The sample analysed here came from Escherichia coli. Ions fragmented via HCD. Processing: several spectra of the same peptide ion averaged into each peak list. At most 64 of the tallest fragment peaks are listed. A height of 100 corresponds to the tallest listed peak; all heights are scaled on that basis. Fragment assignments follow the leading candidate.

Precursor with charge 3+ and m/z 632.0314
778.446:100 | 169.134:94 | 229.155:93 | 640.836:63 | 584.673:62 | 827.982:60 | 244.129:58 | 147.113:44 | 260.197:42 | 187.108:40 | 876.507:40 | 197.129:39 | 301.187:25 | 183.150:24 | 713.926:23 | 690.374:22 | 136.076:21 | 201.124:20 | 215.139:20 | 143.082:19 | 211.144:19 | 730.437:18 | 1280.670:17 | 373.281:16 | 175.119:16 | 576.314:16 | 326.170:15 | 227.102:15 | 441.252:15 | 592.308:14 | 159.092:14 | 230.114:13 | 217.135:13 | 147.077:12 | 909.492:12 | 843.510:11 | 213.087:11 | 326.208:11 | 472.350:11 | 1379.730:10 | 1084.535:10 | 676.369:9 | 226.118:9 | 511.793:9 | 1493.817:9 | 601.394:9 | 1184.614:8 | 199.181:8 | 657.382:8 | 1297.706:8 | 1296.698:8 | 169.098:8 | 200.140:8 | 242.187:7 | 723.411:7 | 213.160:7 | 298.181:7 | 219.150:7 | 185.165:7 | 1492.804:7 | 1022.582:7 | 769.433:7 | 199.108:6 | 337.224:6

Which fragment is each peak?
147.11 y1 +K | 260.20 y2 +L | 373.28 y3 +L | 472.35 y4 +V | 601.39 y5 +E | 730.44 y6 +E | 657.38 y10(2+) | 713.93 y11(2+) +L | 778.45 y12(2+) +E | 827.98 y13(2+) +V | 876.51 y14(2+) +P | 584.67 y14(3+) | 143.08 b2 +AA | 242.19 y2-H2O | 326.17 internal-PVE | 723.41 internal-PVELRQ | 159.09 immonium W

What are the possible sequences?
AAPVELRQWLEEVLLK
Estimated probability: 99%